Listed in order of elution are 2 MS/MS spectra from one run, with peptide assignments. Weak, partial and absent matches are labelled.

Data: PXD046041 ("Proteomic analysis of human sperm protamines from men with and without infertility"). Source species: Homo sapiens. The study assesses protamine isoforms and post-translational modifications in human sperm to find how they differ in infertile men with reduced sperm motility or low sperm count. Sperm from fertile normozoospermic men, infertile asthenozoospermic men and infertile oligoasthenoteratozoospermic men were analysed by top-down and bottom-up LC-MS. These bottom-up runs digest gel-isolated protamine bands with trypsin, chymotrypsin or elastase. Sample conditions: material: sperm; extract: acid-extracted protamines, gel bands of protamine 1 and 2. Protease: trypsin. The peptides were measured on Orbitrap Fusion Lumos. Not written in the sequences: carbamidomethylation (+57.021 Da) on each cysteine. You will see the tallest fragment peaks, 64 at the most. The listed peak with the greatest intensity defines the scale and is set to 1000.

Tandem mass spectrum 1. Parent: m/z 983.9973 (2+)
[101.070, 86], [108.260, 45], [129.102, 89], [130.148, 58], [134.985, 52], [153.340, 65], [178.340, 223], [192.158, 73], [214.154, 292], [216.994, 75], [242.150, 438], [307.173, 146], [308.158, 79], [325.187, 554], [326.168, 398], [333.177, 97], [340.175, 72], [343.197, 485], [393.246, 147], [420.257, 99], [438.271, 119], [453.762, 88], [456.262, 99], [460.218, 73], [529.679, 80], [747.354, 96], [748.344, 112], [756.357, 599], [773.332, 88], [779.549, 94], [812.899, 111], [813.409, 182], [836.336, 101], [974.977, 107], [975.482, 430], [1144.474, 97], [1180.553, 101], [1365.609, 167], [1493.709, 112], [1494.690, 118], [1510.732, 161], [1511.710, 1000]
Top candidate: QITIPSQEQEHSQKAN[Deamidated]K (confidence 0.80); else something unlisted (confidence 0.20)
Observed mass: 1965.980 Da
Labelled peaks:
333.177 y3+ +AN[Deamidated]K
1511.710 y13+
756.357 y13++
812.899 y14++ +I
242.150 b2+ +QI
343.197 b3+ +T
129.102 y1-H2O+
1493.709 y13-H2O+
1494.690 y13-NH3+
747.354 y13-H2O++
325.187 b3-H2O+
326.168 b3-NH3+
438.271 b4-H2O+
101.070 a1+
214.154 a2+
975.482 prec-NH3++

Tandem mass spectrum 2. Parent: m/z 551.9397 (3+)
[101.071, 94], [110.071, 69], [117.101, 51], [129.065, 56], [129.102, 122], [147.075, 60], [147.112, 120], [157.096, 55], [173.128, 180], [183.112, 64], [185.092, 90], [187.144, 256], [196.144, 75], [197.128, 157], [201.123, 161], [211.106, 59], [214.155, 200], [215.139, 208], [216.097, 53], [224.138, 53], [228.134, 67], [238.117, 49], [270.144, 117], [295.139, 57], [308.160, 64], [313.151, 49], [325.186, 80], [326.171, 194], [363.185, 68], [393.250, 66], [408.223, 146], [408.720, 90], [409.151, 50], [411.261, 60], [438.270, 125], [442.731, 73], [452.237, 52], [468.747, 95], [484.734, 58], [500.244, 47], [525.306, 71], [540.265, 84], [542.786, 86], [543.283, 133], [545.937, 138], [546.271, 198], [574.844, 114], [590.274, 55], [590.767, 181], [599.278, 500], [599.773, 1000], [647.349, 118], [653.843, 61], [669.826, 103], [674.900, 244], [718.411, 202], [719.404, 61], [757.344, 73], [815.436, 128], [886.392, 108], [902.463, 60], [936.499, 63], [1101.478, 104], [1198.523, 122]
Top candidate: QITIPSQEQEHSQ[Deamidated]K (confidence 0.98)
Elemental formula: C69H112N20O27
Theoretical neutral mass: 1652.8006 Da
Matched intensity: 41%
Observed mass: 1652.797 Da
Residues the ladder does not order: Q1-I4, S6-Q7, Q9-E10, S12-Q13
Labelled peaks:
147.112 y1+ +K
363.185 y3+ +SQ[Deamidated]
500.244 y4+ +H
757.344 y6+ +QE
886.392 y7+ +E
1101.478 y9+ +SQ
1198.523 y10+ +P
599.773 y10++
129.102 y1-H2O+
590.767 y10-H2O++
224.138 b2-H2O+
325.186 b3-H2O+
326.171 b3-NH3+
438.270 b4-H2O+
101.071 a1+
214.155 a2+
545.937 prec-H2O+++
295.139 int(PSQ-H2O)
313.151 int(PSQ)
110.071 immonium H
546.271 prec-H2O+++ iso1